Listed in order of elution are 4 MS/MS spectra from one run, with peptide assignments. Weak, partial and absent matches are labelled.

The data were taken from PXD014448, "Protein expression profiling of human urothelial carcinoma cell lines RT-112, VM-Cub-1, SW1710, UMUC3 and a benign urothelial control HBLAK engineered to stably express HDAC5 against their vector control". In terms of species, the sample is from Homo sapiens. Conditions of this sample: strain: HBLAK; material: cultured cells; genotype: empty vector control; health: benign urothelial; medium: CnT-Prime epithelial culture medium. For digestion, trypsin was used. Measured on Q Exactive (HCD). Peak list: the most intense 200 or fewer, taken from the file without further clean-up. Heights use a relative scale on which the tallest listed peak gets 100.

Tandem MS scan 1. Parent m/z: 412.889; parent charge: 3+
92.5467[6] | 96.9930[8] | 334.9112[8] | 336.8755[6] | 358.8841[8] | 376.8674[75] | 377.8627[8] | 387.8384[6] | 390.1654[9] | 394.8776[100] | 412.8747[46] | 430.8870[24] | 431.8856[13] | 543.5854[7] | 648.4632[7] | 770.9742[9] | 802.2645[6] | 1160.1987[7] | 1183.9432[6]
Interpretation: none found
Neutral mass: 1235.645 Da

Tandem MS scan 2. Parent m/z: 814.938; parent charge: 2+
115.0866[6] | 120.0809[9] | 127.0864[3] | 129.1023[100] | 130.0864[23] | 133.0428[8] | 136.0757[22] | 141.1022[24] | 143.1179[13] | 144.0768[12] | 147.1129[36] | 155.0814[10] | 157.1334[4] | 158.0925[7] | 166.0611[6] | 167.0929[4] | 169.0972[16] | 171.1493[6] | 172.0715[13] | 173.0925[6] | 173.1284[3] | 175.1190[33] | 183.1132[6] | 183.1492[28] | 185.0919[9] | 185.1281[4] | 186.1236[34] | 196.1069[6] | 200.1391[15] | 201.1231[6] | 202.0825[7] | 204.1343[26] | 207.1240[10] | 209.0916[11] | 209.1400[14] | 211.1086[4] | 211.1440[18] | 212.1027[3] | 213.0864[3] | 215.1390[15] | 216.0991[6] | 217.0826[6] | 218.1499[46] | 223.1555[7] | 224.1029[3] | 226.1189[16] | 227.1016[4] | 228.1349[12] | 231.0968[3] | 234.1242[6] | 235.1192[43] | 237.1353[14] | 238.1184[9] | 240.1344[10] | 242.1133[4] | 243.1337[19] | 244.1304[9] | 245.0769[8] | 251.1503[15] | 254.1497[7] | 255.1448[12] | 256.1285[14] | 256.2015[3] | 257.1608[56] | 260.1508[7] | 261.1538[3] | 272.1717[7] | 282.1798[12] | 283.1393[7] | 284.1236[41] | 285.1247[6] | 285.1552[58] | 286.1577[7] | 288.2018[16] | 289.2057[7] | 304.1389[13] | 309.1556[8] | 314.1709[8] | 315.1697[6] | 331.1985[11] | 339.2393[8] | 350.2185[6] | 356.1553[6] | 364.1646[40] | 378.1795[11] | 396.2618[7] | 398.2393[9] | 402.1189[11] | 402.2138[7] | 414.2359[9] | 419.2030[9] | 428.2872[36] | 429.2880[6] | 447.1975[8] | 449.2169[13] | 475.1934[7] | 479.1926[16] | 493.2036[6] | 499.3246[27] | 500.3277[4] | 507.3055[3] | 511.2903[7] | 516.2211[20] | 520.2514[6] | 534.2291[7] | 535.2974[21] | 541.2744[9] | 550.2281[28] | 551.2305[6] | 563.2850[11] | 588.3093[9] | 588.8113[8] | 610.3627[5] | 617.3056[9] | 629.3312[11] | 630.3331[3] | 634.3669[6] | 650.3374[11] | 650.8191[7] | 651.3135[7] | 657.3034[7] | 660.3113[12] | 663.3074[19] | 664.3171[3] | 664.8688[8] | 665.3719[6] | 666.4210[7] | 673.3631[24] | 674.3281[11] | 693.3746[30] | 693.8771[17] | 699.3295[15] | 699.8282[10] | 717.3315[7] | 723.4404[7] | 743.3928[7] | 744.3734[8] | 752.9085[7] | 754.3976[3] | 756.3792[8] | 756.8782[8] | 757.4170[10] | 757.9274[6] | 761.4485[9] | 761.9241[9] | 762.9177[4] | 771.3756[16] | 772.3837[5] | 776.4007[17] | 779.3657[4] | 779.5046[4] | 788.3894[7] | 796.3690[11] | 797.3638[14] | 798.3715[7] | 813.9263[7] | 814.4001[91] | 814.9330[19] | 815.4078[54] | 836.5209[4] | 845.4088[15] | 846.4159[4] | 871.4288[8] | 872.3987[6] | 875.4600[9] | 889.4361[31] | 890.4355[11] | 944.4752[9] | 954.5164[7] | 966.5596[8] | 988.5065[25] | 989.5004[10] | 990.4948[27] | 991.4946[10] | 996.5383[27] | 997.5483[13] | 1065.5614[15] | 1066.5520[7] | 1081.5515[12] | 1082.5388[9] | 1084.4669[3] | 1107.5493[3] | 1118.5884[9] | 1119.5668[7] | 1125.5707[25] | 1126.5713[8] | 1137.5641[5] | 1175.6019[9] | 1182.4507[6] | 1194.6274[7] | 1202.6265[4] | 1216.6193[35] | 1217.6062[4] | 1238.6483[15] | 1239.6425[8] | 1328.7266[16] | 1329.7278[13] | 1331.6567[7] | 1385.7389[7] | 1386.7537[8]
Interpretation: DKPLK(cam)DVIIADC(cam)GK (45%); else (cam)-DKPLKDVIIADC(cam)GK (25%); else DK(cam)PLKDVIIADC(cam)GK (5%)
Too few site-determining ions to place the modification firmly.
Neutral mass: 1627.861 Da
Explained peaks for the leading candidate: y(1)-H2O 129.1023, y(1)-NH3 130.0864, imm C(cam) 133.0428, y(1) 147.1129, y(2)-H2O 186.1236, y(2) 204.1343, b(2)-H2O 226.1189, b(2)-NH3 227.1016, b(2) 244.1304, y(3) 364.1646, y(4) 479.1926, y(5) 550.2281, y(5) iso1 551.2305, y(10)++ 588.3093, y(10)++ iso1 588.8113, y(6) 663.3074, y(12)++ 693.3746, y(12)++ iso1 693.8771, b(6) 754.3976, y(13)++ 757.4170, y(7) 776.4007, precursor++ 814.9330, y(8) 875.4600, b(8) 966.5596, y(9) 990.4948, y(9) iso1 991.4946, y(10) 1175.6019, y(12) 1385.7389, y(12) iso1 1386.7537

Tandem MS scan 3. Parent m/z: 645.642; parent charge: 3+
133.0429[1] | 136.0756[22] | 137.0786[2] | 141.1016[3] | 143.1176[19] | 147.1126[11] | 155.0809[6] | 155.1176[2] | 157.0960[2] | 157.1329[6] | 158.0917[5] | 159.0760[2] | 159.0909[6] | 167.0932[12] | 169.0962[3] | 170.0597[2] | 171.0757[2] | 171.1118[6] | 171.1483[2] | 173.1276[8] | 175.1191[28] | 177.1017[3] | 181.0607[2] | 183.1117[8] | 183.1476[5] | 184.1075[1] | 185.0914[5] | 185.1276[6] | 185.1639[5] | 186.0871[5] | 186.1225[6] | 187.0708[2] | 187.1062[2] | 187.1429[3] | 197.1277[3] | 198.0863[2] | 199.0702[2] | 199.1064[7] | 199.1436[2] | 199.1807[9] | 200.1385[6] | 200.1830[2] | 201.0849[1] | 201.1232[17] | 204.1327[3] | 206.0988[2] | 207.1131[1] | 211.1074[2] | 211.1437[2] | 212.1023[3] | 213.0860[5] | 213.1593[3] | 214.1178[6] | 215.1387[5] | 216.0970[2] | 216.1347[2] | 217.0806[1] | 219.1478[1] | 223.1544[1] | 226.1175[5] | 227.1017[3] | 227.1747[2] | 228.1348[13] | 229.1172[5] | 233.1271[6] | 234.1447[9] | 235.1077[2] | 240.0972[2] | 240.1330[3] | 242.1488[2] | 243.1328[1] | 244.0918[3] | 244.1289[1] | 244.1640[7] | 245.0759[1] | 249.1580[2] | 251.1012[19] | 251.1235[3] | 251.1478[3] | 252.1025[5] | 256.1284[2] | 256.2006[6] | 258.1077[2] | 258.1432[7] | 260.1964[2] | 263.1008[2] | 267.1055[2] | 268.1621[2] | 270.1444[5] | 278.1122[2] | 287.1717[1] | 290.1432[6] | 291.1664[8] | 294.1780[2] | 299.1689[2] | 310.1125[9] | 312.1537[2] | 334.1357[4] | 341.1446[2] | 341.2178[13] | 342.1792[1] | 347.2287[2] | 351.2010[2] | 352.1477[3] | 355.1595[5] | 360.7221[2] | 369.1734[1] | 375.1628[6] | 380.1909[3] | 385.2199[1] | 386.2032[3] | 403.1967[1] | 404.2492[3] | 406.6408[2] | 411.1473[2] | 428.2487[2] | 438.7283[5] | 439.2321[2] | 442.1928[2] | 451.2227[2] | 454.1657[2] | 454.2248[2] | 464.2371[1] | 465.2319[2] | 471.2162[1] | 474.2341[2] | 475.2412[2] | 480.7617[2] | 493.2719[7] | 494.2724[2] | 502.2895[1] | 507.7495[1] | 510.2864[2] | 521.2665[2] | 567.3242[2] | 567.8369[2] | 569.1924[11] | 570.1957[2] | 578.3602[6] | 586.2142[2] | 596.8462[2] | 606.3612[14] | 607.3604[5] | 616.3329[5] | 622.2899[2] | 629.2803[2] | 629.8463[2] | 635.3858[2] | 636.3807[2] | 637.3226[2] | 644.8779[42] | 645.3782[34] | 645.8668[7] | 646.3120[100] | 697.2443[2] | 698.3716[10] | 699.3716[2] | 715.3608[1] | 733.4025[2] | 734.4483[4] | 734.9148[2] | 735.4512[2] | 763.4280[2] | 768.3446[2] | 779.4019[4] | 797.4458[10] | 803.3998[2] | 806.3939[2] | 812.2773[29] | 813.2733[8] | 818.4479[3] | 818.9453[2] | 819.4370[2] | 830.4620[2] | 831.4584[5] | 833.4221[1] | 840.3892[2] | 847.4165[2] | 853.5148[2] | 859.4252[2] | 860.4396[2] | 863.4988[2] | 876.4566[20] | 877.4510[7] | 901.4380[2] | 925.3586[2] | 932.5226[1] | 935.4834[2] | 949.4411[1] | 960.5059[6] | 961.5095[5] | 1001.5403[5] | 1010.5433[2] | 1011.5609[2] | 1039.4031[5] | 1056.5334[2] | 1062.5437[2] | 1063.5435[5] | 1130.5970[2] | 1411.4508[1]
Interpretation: (cam)-HDSGDQDINVVSTYISK (70%)
Neutral mass: 1933.904 Da
Explained peaks: imm Y 136.0756, imm Y iso1 137.0786, y(1) 147.1126, a(1) 167.0932, y(2)-H2O 216.1347, y(2) 234.1447, b(2) 310.1125, int STY-H2O 334.1357, y(3) 347.2287, int STY 352.1477, b(7)++ 406.6408, b(4) 454.1657, int STYI 465.2319, int QDIN 471.2162, y(4)-NH3 493.2719, y(4)-NH3 iso1 494.2724, y(4) 510.2864, b(5) 569.1924, b(5) iso1 570.1957, b(6) 697.2443, y(6) 698.3716, y(6) iso1 699.3716, y(7) 797.4458, b(7) 812.2773, b(7) iso1 813.2733, b(8) 925.3586, y(9) 1010.5433, b(9) 1039.4031

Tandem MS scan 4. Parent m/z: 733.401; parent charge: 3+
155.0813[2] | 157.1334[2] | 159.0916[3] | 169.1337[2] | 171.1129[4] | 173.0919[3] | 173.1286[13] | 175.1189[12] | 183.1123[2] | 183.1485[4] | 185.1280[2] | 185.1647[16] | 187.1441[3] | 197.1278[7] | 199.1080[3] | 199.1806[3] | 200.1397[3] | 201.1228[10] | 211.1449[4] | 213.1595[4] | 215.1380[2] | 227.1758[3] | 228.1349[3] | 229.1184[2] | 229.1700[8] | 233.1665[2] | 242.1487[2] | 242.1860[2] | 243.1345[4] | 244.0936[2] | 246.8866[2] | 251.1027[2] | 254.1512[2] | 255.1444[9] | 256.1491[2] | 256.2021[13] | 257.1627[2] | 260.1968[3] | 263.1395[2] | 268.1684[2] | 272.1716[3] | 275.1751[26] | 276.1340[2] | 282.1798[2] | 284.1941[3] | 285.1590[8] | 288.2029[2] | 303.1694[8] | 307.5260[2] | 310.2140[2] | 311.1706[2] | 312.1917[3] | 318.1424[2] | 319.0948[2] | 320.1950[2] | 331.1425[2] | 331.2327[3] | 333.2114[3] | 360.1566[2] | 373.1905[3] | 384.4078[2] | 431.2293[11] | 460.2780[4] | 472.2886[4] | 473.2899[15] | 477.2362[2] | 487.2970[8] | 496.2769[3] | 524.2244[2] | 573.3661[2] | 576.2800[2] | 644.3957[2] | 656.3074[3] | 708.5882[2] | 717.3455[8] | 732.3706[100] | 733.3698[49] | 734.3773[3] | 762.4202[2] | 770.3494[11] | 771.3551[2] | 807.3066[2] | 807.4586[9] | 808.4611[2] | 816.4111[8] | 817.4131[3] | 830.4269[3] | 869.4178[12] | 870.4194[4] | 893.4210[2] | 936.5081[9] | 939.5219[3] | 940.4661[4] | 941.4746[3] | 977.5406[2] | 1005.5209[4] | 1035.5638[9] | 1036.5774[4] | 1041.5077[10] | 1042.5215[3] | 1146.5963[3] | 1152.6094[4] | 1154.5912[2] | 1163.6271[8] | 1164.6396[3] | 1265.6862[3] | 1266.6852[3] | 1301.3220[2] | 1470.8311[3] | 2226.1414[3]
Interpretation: LVAC(cam)LC(cam)VLLLTAVNC(cam)YSVK as its M+2 isotope (90%)
Calculated monoisotopic mass: 2195.1516 Da | Neutral mass: 2197.181 Da (M+2 peak)
Explained peaks: a(2) 185.1647, b(2) 213.1595, a(3) 256.2021, b(3) 284.1941, int VAC(cam) 331.1425, y(3) 333.2114, int LC(cam)V 373.1905, y(4) 496.2769, y(5) 656.3074, b(6) 717.3455, y(6) 770.3494, y(6) iso1 771.3551, b(7) 816.4111, b(7) iso1 817.4131, y(7) 869.4178, y(7) iso1 870.4194, y(8) 940.4661, y(8) iso1 941.4746, y(9) 1041.5077, y(10) 1154.5912